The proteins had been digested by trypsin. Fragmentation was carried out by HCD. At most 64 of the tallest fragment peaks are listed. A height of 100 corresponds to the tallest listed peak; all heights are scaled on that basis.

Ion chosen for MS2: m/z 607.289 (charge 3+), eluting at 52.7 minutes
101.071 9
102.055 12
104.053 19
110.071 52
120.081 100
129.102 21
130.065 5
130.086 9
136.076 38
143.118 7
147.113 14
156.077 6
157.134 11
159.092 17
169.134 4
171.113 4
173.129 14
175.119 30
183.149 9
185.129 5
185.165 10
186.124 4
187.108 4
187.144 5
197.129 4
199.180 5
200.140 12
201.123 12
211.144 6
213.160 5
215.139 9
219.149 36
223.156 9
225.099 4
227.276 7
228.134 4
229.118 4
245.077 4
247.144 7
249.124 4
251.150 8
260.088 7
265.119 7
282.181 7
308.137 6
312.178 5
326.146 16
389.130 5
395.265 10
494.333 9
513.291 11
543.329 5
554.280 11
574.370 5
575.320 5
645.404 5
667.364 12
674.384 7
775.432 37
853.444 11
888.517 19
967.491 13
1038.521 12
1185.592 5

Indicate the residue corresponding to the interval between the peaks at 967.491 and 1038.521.
It works out to 71.030, which fits alanine (A) (residue mass 71.037).

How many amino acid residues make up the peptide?
Its length is 15 residues.

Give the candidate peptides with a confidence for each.
FVSGDEFANWLNQHR
How sure: 0.99

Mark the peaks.
y(1) = 175.119 | y(2) = 312.178 | y(4) = 554.280 | y(5) = 667.364 | y(6) = 853.444 | y(7) = 967.491 | y(8) = 1038.521 | y(9) = 1185.592 | b(2) = 247.144 | a(2) = 219.149 | int(SGD) = 260.088 | int(SGDE) = 389.130 | Q immonium = 101.071 | E immonium = 102.055 | H immonium = 110.071 | F immonium = 120.081 | W immonium = 159.092

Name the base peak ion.
The ion F immonium gives the peak at m/z 120.081; it corresponds to the immonium ion of phenylalanine.

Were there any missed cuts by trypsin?
It has none.